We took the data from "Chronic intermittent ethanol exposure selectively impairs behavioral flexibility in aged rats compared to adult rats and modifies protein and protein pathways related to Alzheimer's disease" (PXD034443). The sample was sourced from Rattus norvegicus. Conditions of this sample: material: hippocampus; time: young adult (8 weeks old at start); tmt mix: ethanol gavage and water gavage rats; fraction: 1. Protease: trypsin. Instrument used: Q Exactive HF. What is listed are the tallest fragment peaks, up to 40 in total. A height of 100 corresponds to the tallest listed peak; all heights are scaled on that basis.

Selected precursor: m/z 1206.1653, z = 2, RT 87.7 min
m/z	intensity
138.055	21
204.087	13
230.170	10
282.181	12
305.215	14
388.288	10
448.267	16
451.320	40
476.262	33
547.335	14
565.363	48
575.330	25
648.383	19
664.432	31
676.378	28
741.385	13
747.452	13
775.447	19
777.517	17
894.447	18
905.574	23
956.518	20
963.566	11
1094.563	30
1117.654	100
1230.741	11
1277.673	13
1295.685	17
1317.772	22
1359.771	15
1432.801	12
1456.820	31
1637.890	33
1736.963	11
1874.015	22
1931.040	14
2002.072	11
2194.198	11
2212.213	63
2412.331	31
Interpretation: TVPLAGHVGFDSLPDQLVNK(tmtpro) - 99%
Formula: C103[13C]7H176N26[15N]2O32
Precursor mass error: -0.9 ppm
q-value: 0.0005
Order not fixed by the main ion series: T1-H7, G9-F10, P14-D15
Identified fragments: y(1) +K(tmtpro) = 451.320 | y(2) +N = 565.363 | y(3) +V = 664.432 | y(4) +L = 777.517 | y(5) +Q = 905.574 | y(7) +PD = 1117.654 | y(8) +L = 1230.741 | y(9) +S = 1317.772 | y(10) +D = 1432.801 | b(7) = 676.378 | b(8) +V = 775.447 | b(11) +GFD = 1094.563 | y(15)-H2O 2+ = 956.518 | y(18)-NH3 = 2194.198 | a(7) = 648.383 | a(8) = 747.452 | PLA internal = 282.181 | PLAGH internal = 476.262 | PLAGHV internal = 575.330 | whole tag = 305.215